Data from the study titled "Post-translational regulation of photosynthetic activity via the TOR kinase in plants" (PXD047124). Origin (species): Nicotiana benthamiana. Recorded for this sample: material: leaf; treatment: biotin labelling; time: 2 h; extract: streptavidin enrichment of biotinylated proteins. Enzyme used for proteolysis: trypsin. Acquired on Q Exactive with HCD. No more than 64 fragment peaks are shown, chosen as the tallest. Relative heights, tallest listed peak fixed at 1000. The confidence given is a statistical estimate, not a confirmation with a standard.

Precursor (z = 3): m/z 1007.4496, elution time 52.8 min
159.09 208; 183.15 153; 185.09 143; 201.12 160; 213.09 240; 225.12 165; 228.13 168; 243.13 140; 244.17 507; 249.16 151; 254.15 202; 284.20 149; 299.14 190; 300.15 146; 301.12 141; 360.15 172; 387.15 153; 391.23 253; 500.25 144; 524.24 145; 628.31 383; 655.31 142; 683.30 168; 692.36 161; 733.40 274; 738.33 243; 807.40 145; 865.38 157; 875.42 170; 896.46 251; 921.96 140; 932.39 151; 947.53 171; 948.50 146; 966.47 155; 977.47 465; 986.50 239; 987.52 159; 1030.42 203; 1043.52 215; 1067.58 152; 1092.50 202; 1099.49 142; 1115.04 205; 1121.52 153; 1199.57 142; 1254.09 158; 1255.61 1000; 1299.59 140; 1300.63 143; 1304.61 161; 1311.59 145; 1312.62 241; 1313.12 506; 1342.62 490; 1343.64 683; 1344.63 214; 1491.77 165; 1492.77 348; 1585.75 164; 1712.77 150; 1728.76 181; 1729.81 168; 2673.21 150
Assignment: YYENLAEM[Oxidation]YVGDDVSPDFYGWVFPK
Conf.: 90%
Not ruled out: -
Modifications: oxidation on M8
Formula: C143H190N28O43S
Bonds covered: 9 of 24
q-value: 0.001
Neutral mass: 3019.327 Da
Residues the ladder does not order: Y1-L5, A6-M8, Y9-V10, G11-S15, P16-D17, G20-V22, P24-K25
Ion assignments:
159.09,imm(W)
244.17,y2
299.14,a2
360.15,PDF internal
387.15,VGDD internal
391.23,y3
628.31,y10^2+
655.31,a5
683.30,b5
733.40,y6
865.38,b7-H2O
896.46,y7
1030.42,b8
1043.52,y8
1255.61,y10
1728.76,y15